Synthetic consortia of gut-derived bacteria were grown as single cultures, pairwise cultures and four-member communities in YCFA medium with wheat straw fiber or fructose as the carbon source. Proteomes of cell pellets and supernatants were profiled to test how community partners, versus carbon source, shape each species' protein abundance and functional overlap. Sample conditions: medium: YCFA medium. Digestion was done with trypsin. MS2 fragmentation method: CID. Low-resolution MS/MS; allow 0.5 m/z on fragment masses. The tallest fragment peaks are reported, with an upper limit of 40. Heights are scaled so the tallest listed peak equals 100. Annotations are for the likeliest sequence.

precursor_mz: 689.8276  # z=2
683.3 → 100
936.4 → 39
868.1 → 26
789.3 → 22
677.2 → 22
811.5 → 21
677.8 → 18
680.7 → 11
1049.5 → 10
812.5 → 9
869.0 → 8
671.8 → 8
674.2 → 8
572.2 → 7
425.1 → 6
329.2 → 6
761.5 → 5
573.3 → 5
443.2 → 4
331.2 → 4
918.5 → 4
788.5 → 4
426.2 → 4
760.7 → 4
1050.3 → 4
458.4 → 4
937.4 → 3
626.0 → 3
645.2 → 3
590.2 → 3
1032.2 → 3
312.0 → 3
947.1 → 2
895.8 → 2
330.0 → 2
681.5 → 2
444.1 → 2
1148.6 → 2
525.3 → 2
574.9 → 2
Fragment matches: 329.2 (y3), 674.2 (y6), 789.3 (y7), 936.4 (y8), 1049.5 (y9), 525.3 (y9++), 1148.6 (y10), 574.9 (y10++), 443.2 (b4), 590.2 (b5), 918.5 (y8-H2O), 788.5 (b7-H2O), 680.7 (prec-H2O++), 937.4 (y8 M+1)
Rank 1: ETVIFDTDEGPR, high
Chemical formula: C59H91N15O23
Share of listed intensity explained: 30%
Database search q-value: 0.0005
Protein match: Acetyl-CoA acetyltransferase (SAMN02745229_03523, A0A1M6DGJ6)
Position in protein: 215-226
Species: Butyrivibrio fibrisolvens
Measured neutral mass: 1377.641 Da
Stretches of unproven order: E1-T2, T7-E9, G10-R12